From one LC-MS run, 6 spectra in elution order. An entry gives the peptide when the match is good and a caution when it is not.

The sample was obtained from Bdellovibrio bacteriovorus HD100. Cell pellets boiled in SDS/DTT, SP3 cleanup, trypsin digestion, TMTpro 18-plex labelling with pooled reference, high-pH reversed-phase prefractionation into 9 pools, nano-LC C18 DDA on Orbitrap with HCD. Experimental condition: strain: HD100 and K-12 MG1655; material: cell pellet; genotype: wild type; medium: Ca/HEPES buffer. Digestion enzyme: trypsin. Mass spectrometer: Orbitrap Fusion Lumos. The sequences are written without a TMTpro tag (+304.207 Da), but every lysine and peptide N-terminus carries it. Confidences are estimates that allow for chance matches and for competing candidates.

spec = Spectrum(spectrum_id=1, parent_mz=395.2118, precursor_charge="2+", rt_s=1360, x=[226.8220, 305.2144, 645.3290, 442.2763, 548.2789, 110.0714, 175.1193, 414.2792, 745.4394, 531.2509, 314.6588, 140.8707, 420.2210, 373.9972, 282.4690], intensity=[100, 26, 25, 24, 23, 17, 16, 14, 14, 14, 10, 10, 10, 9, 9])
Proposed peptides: none found

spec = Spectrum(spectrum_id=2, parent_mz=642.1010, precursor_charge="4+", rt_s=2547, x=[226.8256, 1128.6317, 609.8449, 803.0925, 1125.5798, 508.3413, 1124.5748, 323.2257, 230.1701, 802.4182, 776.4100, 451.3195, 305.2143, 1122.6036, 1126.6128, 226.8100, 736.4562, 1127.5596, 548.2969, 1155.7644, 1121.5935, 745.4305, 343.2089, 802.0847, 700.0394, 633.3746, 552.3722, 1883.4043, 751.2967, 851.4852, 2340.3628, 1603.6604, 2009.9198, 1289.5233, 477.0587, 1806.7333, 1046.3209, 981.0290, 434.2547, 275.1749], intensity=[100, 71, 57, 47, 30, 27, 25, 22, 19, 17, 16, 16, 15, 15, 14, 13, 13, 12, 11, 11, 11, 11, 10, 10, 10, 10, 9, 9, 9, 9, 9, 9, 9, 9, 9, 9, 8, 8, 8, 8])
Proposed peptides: unassigned

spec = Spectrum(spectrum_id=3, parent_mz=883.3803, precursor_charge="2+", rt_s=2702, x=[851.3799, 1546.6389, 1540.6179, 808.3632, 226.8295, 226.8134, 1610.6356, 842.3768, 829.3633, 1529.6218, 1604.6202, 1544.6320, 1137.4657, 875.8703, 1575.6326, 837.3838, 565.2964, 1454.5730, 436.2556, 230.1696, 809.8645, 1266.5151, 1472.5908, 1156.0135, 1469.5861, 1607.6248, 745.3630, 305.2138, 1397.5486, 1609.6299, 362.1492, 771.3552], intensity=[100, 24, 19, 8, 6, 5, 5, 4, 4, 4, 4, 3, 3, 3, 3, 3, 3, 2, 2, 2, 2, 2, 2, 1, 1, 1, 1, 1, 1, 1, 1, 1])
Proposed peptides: none found

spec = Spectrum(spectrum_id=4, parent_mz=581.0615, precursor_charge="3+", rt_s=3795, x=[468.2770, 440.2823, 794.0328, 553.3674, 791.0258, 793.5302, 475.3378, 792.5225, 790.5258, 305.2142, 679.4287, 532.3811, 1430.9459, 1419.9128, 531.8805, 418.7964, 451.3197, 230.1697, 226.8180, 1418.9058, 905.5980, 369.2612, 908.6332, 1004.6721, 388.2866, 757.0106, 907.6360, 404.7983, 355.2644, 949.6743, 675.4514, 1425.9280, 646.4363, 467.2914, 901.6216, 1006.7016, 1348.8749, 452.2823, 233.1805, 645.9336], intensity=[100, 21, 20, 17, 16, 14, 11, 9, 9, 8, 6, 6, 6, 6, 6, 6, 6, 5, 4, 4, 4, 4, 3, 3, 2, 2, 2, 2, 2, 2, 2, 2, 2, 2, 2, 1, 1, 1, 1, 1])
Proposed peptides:
#1 KVLIVEK | more likely than not
Assigned peaks: 475.3378 is b3++; 792.5225 is y4; 305.2142 is cleaved tag; 679.4287 is y3; 532.3811 is b4++ isotope; 531.8805 is b4++; 418.7964 is b2++; 451.3197 is y1; 905.5980 is y5; 369.2612 is b1++; 1004.6721 is y6; 949.6743 is b3; 646.4363 is b6++ isotope; 645.9336 is b6++

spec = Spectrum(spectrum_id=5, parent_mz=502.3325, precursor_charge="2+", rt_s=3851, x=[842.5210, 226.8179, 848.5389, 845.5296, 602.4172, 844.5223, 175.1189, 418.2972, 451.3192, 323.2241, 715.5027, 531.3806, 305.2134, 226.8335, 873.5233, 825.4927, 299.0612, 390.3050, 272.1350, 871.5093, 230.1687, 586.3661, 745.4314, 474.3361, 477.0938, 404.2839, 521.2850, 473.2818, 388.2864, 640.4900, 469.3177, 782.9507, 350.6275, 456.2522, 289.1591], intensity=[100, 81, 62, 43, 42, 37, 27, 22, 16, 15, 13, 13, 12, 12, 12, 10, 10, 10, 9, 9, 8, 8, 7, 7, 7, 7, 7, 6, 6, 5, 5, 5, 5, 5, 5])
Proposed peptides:
#1 LIAGLGR | less likely
#2 LIALGGR | less likely
Assigned peaks under the best match: 602.4172 is b3; 175.1189 is y1; 418.2972 is b1; 531.3806 is b2; 305.2134 is cleaved tag; 390.3050 is a1; 586.3661 is y6; 473.2818 is y5; 456.2522 is y5-NH3

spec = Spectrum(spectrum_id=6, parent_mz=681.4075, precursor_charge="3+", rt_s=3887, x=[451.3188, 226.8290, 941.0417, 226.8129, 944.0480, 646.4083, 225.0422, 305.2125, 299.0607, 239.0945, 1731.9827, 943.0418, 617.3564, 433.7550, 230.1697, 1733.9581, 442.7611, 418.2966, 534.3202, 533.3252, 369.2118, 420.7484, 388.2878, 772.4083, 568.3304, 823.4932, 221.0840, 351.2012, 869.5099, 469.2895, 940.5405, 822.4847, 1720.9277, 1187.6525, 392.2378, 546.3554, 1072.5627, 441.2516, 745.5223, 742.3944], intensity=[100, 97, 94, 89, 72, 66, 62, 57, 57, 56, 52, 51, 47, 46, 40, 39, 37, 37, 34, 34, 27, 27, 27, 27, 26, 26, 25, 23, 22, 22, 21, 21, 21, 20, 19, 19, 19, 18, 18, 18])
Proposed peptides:
#1 LQSFYESKK | about even
Assigned peaks: 451.3188 is y1; 305.2125 is cleaved tag; 418.2966 is b1; 546.3554 is b2; 1072.5627 is b6